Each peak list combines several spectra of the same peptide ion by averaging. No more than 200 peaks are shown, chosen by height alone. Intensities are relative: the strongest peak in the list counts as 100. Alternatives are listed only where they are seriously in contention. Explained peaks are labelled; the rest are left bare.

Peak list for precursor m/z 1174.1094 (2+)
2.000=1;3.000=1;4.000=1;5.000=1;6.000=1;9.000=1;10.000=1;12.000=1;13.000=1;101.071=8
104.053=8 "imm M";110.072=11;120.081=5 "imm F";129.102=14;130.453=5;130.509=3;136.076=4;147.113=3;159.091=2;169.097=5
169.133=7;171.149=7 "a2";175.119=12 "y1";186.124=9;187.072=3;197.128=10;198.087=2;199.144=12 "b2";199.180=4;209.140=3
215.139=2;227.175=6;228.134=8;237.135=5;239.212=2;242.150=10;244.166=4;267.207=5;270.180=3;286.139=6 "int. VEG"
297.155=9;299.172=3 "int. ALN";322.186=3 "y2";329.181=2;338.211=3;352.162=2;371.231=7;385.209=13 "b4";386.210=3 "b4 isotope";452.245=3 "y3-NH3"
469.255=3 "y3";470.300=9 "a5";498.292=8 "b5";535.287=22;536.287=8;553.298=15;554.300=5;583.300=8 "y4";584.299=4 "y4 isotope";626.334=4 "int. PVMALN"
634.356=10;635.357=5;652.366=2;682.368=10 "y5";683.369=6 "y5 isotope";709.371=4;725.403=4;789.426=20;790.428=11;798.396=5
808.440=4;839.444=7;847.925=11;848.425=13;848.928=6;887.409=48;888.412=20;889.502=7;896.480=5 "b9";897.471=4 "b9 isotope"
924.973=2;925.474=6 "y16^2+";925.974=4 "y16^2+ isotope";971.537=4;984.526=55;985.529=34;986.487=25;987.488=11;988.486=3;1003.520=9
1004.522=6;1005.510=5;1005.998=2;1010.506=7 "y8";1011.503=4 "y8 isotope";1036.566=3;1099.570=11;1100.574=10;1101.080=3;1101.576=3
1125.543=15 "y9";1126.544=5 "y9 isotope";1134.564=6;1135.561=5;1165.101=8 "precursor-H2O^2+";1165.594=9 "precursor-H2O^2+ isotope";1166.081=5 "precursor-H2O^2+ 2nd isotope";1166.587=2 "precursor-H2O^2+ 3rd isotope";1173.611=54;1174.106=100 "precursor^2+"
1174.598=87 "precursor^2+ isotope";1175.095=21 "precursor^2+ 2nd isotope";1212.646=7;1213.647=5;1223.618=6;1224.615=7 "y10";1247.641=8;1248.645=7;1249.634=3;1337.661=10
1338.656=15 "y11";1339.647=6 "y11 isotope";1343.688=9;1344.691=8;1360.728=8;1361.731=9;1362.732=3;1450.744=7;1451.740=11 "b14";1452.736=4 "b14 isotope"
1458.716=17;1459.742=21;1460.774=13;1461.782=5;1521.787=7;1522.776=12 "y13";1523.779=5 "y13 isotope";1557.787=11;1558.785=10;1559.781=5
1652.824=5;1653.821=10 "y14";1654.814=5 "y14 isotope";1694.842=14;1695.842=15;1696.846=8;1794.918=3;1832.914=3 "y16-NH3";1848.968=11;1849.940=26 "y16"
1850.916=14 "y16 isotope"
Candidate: VVEGLPVMALNVN[Deamidated]NVDVNFFR
Confidence: 90%
Other candidates: VVEGLPVMALNVNN[Deamidated]VDVNFFR 5%
The doubt is over which residue is modified.
Modifications: deamidation on N13 | Molecular formula: C106H167N27O31S | Matched intensity: 37% | From protein: Alpha-2-macroglobulin (yfhM, P76578) | Species: Escherichia coli

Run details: This one is from Escherichia coli. Fragment ions were generated by HCD.